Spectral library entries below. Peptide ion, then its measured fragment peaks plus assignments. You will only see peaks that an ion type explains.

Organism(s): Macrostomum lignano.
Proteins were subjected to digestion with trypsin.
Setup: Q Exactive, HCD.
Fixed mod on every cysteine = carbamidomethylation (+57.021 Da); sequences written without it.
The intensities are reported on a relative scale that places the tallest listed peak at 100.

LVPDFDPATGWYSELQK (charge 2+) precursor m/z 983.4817
- 101.071 Th, 5 Q immonium
- 102.055 Th, 3 E immonium
- 120.081 Th, 22 F immonium
- 129.102 Th, 20 y1-H2O
- 130.086 Th, 8 y1-NH3
- 136.076 Th, 11 Y immonium
- 147.113 Th, 10 y1
- 159.092 Th, 11 W immonium
- 185.165 Th, 37 a2
- 213.160 Th, 8 b2
- 252.134 Th, 4 PAT-H2O internal
- 257.161 Th, 9 y2-H2O
- 258.145 Th, 14 y2-NH3
- 270.145 Th, 8 PAT internal
- 275.172 Th, 9 y2
- 284.124 Th, 3 DPA internal
- 312.155 Th, 11 VPD internal
- 327.166 Th, 3 PATG internal
- 360.156 Th, 29 PDF internal
- 378.129 Th, 6 DFD internal
- 388.256 Th, 12 y3
- 459.222 Th, 3 VPDF internal
- 475.183 Th, 100 PDFD internal
- 513.245 Th, 5 PATGW internal
- 517.299 Th, 6 y4
- 572.234 Th, 3 PDFDP internal
- 604.331 Th, 18 y5
- 640.321 Th, 7 y11 2+
- 643.273 Th, 5 PDFDPA internal
- 676.306 Th, 4 PATGWY internal
- 767.394 Th, 13 y6
- 877.405 Th, 3 y15 2+
- 877.904 Th, 4 y15 2+ 13C
- 953.471 Th, 3 y7
- 1010.494 Th, 10 y8
- 1111.544 Th, 7 y9
- 1279.634 Th, 22 y11
Est. probability: 0.99

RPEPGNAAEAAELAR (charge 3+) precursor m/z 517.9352
- 102.055 Th, 51 E immonium
- 158.093 Th, 17 y1-NH3
- 175.119 Th, 72 y1
- 246.156 Th, 23 y2
- 254.162 Th, 40 b2
- 272.124 Th, 21 AAE internal
- 326.164 Th, 18 b6 2+
- 359.240 Th, 45 y3
- 361.683 Th, 59 b7 2+
- 383.204 Th, 29 b3
- 488.283 Th, 48 y4
- 537.279 Th, 18 b5
- 559.321 Th, 72 y5
- 630.358 Th, 85 y6
- 651.321 Th, 100 b6
- 694.364 Th, 42 a7
- 722.358 Th, 76 b7
- 741.391 Th, 16 y7-H2O
- 759.400 Th, 82 y7
- 765.401 Th, 17 a8
- 793.395 Th, 33 b8
- 830.438 Th, 22 y8
- 922.439 Th, 18 b9
Est. probability: 0.99

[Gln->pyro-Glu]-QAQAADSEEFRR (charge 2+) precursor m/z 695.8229
- 101.071 Th, 12 Q immonium
- 112.087 Th, 8 R-NH3 immonium
- 120.081 Th, 3 F immonium
- 155.082 Th, 4 a2
- 158.092 Th, 2 y1-NH3
- 175.119 Th, 29 y1
- 183.077 Th, 6 b2
- 200.103 Th, 6 AQ internal
- 217.082 Th, 2 SE internal
- 283.140 Th, 4 a3
- 311.135 Th, 65 b3
- 314.193 Th, 2 y2-NH3
- 354.177 Th, 3 a4
- 365.146 Th, 4 b4-NH3
- 382.172 Th, 30 b4
- 403.202 Th, 3 y6-H2O 2+
- 412.207 Th, 100 y6 2+
- 436.182 Th, 2 b5-NH3
- 453.209 Th, 8 b5
- 461.261 Th, 4 y3-NH3
- 469.720 Th, 5 y7 2+
- 478.289 Th, 7 y3
- 505.239 Th, 5 y8 2+
- 540.758 Th, 5 y9 2+
- 568.237 Th, 3 b6
- 590.305 Th, 6 y4-NH3
- 596.275 Th, 3 y10-NH3 2+
- 604.787 Th, 2 y10 2+
- 607.331 Th, 4 y4
- 655.265 Th, 1 b7
- 686.817 Th, 8 precursor-H2O 2+
- 687.314 Th, 10 precursor-NH3 2+
- 719.347 Th, 4 y5-NH3
- 806.380 Th, 9 y6-NH3
- 823.406 Th, 4 y6
- 921.407 Th, 15 y7-NH3
- 938.433 Th, 3 y7
- 992.444 Th, 12 y8-NH3
- 1009.471 Th, 3 y8
- 1063.480 Th, 7 y9-NH3
- 1216.523 Th, 6 b11
Est. probability: 0.99

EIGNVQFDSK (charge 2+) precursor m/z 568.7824
- 101.071 Th, 9 Q immonium
- 102.055 Th, 9 a1
- 120.081 Th, 28 F immonium
- 129.102 Th, 43 y1-H2O
- 130.087 Th, 17 y1-NH3
- 147.113 Th, 13 y1
- 172.072 Th, 34 GN internal
- 215.139 Th, 100 a2
- 216.134 Th, 8 y2-H2O
- 225.123 Th, 26 b2-H2O
- 228.134 Th, 8 VQ internal
- 234.145 Th, 51 y2
- 243.134 Th, 5 b2
- 271.140 Th, 18 GNV internal
- 349.173 Th, 18 y3
- 391.161 Th, 5 QFD internal
- 396.187 Th, 6 b4-H2O
- 397.171 Th, 5 b4-NH3
- 478.229 Th, 5 y4-H2O
- 495.255 Th, 10 b5-H2O
- 496.240 Th, 31 y4
- 606.285 Th, 11 y5-H2O
- 607.273 Th, 18 y5-NH3
- 624.297 Th, 14 y5
- 723.364 Th, 10 y6
- 877.399 Th, 4 y8-NH3
- 894.436 Th, 22 y8
Est. probability: 0.99

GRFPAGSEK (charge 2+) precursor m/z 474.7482
- 102.056 Th, 28 E immonium
- 112.088 Th, 9 R-NH3 immonium
- 120.081 Th, 13 F immonium
- 129.102 Th, 100 y1-H2O
- 130.086 Th, 42 y1-NH3
- 147.113 Th, 42 y1
- 197.103 Th, 16 b2-NH3
- 214.130 Th, 9 b2
- 258.145 Th, 16 y2-H2O
- 465.745 Th, 16 precursor-H2O 2+
- 529.289 Th, 7 b5
- 586.313 Th, 14 b6
- 588.300 Th, 7 y6
- 645.347 Th, 13 a7
- 655.332 Th, 10 b7-H2O
- 673.343 Th, 18 b7
- 774.389 Th, 30 a8
- 802.385 Th, 18 b8
Est. probability: 0.99

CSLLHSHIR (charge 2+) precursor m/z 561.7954
- 110.072 Th, 51 H immonium
- 133.043 Th, 19 a1
- 158.092 Th, 10 y1-NH3
- 173.129 Th, 12 SL-CO internal
- 175.119 Th, 61 y1
- 201.123 Th, 8 SL internal
- 220.075 Th, 31 a2
- 225.098 Th, 19 HS internal
- 230.060 Th, 30 b2-H2O
- 248.070 Th, 76 b2
- 251.150 Th, 19 LH internal
- 288.202 Th, 18 y2
- 316.174 Th, 10 y5-H2O 2+
- 325.180 Th, 33 y5 2+
- 343.143 Th, 69 b3-H2O
- 361.154 Th, 71 b3
- 381.719 Th, 9 y6 2+
- 408.235 Th, 14 y3-NH3
- 425.262 Th, 25 y3
- 481.780 Th, 14 y8 2+
- 512.295 Th, 87 y4
- 553.279 Th, 10 precursor-NH3 2+
- 632.328 Th, 10 y5-NH3
- 649.354 Th, 100 y5
- 680.322 Th, 9 b6-H2O
- 762.437 Th, 49 y6
- 875.522 Th, 17 y7
Est. probability: 0.99